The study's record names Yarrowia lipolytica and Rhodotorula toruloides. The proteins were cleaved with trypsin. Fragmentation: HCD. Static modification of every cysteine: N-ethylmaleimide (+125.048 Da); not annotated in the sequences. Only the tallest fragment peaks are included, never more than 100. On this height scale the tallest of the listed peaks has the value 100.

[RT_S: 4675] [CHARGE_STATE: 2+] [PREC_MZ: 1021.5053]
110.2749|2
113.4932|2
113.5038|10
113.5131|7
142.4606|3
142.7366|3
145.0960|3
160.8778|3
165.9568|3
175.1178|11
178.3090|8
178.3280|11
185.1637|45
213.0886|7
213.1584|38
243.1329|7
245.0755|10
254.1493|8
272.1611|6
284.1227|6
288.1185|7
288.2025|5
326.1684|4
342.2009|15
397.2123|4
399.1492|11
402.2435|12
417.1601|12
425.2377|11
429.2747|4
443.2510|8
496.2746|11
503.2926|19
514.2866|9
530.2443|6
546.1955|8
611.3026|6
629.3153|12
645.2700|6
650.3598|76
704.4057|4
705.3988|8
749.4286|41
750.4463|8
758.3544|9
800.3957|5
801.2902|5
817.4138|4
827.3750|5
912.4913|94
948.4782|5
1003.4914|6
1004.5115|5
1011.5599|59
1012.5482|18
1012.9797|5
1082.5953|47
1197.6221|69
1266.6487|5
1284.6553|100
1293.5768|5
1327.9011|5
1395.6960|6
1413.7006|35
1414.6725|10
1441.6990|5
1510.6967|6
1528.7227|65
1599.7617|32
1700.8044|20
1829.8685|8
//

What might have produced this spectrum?
VIETADESN[+0.9840]AVYVFTNLR
Conf.: almost certain

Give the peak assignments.
175.1178	y1
185.1637	a2
213.1584	b2
243.1329	int(IE)
245.0755	int(DE)
288.1185	int(TAD)
288.2025	y2
342.2009	b3
402.2435	y3
417.1601	int(ETAD)
425.2377	b4-18
443.2510	b4
496.2746	b5-18
503.2926	y4
514.2866	b5
611.3026	b6-18
629.3153	b6
650.3598	y5
749.4286	y6
758.3544	b7
827.3750	b8-18
912.4913	y7
1011.5599	y8
1082.5953	y9
1197.6221	y10
1266.6487	y11-18
1284.6553	y11
1293.5768	b12
1395.6960	y12-18
1413.7006	y12
1528.7227	y13
1599.7617	y14
1700.8044	y15

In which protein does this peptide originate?
RHTO0S01e09868g1_1 (RHTO0S_01e09868g, A0A061AMH6, Rhodotorula toruloides), residues 598 to 615; number of other genes with the same peptide: 2.

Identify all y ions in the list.
y1, y2, y3, y4, y5, y6, y7, y8, y9, y10, y11, y12, y13, y14 and y15.

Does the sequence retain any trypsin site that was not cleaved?
None were missed.